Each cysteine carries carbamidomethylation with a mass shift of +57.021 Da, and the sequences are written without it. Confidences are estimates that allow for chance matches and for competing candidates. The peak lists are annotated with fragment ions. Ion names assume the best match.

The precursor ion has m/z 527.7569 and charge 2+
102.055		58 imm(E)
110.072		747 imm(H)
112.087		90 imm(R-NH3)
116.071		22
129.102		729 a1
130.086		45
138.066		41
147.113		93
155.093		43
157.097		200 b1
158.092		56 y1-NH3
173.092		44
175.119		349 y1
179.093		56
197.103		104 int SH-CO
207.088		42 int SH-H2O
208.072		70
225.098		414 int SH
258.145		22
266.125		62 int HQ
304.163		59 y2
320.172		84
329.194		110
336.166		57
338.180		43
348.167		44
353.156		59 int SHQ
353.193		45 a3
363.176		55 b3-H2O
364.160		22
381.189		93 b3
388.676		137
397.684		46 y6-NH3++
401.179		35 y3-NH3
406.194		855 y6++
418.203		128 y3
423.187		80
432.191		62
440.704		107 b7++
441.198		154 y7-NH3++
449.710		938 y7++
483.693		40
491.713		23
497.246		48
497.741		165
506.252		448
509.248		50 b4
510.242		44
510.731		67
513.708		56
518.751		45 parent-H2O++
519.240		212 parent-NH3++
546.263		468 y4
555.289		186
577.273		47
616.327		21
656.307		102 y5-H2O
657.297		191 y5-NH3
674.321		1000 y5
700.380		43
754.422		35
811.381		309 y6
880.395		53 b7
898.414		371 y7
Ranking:
#1 (+43.01)-ISHQQNER, probability 99%
Modified residues: carbamylation on the N-terminus; Molecular formula: C41H67N17O16; Error: +3.9 ppm; Intensity explained: 78%; Taxon: Homo sapiens; Observed mass: 1053.499 Da; Order not fixed by the main ion series: none

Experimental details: The sample is from Homo sapiens. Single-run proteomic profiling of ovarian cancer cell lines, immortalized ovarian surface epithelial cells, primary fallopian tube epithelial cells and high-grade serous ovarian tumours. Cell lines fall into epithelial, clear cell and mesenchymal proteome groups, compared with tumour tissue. The sample: material: cell line; strain: SNU119. enzyme=trypsin. For these spectra the fragmentation method was HCD.